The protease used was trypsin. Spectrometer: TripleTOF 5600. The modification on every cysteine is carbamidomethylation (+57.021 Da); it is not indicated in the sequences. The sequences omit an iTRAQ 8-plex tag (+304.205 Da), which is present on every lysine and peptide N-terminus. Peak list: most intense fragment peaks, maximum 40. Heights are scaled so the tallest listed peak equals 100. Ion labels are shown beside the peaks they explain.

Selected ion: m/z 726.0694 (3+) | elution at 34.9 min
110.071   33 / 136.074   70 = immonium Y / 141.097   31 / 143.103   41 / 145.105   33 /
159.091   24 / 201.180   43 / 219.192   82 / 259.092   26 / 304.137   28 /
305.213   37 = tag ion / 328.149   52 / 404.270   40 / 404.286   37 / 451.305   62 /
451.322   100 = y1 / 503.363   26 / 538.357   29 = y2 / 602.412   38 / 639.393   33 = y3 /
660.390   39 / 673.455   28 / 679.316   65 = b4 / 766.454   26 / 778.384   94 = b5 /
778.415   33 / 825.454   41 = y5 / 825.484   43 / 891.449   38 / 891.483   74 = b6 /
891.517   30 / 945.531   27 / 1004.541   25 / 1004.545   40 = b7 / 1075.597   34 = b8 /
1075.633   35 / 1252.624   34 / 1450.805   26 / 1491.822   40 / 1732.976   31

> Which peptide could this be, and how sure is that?
- GDSDVIIAYLGETSK (99%)